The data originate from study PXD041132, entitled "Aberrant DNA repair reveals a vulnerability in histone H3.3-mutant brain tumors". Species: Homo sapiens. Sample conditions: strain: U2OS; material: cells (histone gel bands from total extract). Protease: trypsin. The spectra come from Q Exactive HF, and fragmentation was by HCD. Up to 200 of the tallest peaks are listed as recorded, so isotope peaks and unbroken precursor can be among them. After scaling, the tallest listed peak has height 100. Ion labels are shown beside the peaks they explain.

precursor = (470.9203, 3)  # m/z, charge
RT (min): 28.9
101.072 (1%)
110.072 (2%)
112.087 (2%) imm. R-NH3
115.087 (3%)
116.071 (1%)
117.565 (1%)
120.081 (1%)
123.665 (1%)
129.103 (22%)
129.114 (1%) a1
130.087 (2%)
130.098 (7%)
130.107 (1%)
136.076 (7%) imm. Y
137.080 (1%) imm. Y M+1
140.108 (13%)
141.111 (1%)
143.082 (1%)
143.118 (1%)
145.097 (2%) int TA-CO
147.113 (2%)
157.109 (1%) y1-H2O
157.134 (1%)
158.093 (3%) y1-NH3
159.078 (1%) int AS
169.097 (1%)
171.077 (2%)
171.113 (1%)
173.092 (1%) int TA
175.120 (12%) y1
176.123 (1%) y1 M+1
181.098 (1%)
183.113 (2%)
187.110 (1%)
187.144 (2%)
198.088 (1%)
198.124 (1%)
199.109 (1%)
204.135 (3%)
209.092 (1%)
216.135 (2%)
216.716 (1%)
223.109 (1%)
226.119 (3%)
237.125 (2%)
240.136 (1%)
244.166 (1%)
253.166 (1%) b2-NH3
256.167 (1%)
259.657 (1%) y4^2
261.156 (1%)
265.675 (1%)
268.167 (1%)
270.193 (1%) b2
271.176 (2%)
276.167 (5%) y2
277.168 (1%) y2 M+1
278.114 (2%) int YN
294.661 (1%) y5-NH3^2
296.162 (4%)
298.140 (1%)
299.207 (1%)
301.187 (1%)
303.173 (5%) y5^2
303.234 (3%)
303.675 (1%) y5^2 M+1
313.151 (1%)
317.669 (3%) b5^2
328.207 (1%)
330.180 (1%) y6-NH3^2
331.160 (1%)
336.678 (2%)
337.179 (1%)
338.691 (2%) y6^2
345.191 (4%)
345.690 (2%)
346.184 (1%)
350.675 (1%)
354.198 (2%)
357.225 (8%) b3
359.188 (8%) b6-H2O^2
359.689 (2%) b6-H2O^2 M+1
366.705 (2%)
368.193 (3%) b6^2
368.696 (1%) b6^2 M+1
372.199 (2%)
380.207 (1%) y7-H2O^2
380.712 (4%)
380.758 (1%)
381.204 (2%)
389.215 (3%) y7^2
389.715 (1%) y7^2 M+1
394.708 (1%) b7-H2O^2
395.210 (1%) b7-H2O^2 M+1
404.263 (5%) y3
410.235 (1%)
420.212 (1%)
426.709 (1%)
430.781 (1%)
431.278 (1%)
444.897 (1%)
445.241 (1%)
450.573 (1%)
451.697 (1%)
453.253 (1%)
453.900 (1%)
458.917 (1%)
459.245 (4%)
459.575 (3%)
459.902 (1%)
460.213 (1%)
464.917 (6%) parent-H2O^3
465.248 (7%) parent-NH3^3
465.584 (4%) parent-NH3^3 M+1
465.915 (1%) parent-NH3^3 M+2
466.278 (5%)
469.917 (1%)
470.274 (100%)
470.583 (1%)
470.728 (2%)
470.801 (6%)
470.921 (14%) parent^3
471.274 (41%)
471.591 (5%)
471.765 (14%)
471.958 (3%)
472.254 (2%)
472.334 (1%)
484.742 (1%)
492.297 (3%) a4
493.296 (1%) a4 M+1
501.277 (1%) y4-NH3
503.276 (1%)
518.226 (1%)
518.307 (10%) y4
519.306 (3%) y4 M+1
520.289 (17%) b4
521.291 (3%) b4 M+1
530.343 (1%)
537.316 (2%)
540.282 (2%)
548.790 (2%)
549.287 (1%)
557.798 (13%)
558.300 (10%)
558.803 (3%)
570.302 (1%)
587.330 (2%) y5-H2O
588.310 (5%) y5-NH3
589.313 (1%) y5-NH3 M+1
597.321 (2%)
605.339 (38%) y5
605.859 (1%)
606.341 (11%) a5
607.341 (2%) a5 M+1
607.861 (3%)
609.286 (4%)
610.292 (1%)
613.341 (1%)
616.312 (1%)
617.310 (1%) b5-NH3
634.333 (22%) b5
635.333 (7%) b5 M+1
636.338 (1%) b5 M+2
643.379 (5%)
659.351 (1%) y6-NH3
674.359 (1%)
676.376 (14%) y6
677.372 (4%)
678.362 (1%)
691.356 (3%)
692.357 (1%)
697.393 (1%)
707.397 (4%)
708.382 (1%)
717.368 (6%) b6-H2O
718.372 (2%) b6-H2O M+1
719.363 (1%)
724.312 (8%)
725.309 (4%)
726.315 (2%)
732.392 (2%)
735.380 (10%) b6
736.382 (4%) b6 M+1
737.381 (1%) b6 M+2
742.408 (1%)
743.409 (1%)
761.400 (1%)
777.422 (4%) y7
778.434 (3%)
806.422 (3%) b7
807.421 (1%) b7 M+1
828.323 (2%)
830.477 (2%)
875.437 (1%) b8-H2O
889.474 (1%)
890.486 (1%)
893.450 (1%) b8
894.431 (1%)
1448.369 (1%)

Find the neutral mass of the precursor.
(m/z − 1.00728) × 3 = 1409.739 Da.

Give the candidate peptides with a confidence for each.
RLSYNTASNKTR
Confidence: secure, 99%

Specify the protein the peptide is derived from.
Large ribosomal subunit protein eL34 (RPL34, P49207), residues 10 to 21.

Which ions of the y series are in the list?
y1, y2, y3, y4, y5, y6 and y7.